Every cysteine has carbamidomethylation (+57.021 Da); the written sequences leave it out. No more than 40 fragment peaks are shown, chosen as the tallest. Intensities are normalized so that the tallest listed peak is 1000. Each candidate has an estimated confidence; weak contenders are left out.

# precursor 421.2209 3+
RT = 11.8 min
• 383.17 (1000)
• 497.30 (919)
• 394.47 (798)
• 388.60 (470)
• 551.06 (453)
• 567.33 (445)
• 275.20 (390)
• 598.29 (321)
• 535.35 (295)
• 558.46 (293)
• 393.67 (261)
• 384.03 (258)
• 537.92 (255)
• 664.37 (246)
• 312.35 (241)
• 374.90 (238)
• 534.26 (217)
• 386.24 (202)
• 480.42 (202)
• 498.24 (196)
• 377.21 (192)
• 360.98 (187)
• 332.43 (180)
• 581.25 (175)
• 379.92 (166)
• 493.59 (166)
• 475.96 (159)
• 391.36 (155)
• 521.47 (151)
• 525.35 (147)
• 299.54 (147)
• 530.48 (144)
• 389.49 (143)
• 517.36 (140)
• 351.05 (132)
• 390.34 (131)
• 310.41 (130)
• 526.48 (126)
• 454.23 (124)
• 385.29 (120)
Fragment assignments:
- y(3), 383.17
- y(4), 497.30
- y(9)++, 567.33
- y(5), 598.29
- y(3) M+1, 384.03
- b(5), 664.37
- b(4)-NH3, 534.26
- y(4) M+1, 498.24
- b(8)++, 475.96
Suggested sequence: KFM[+15.9949]QLTNAHR
Confidence: 0.99
Alternative assignments: none in contention
PTMs: oxidation on M3; Formula: C54H88N18O15S; Calculated mass: 1260.6397 Da; Explained intensity: 35%; Backbone bonds with an ion: 5 of 9; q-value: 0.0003; Residues the ladder does not order: F2-L5, H9-R10

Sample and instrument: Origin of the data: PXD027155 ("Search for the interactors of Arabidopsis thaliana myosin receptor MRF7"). The sample was taken from Arabidopsis thaliana. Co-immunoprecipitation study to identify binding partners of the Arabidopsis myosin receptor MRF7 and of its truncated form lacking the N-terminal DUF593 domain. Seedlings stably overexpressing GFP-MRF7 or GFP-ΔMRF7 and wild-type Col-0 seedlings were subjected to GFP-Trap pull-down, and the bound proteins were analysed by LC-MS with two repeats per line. Sample details: strain: Col-0; material: whole seedlings; genotype: overexpression of GFP-ΔMRF7 (lacking DUF593); treatment: GFP-Trap pull-down; time: 2 weeks; medium: half-strength MS agar; extract: GFP-Trap co-immunoprecipitate, in-gel trypsin digest. The peptides come from proteins digested with trypsin. Fragmentation: CID; instrument: LTQ Orbitrap Velos. Fragment masses are of low resolution, good to about 0.5 m/z.